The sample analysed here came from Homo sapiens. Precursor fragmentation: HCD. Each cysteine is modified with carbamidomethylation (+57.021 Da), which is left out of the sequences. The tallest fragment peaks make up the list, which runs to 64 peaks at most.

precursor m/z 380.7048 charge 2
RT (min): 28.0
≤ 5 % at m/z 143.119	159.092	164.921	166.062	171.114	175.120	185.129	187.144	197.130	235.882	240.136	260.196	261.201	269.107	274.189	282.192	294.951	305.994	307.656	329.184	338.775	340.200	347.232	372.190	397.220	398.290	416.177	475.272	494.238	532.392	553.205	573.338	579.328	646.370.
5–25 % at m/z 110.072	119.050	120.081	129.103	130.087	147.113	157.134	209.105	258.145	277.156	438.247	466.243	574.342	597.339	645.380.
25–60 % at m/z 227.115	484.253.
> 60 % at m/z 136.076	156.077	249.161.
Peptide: YLSGIAH
Match confidence: very strong
Precursor error: +4.6 ppm
Explained intensity: 79%
From protein: Mitochondrial-processing peptidase subunit alpha (PMPCA, Q10713)
Location: 104-110
Residues whose order the peaks leave open: none
Matched peaks: y1 156.077 | y2 227.115 | y3 340.200 | y4 397.220 | y5 484.253 | y6 597.339 | b2 277.156 | y2-H2O 209.105 | y5-H2O 466.243 | y6-H2O 579.328 | a2 249.161 | precursor-NH3++ 372.190 | GI-CO internal 143.119 | IA-CO internal 157.134 | GI internal 171.114 | IA internal 185.129 | LSG-H2O internal 240.136 | LSG internal 258.145 | SGIA internal 329.184 | H immonium 110.072 | Y immonium 136.076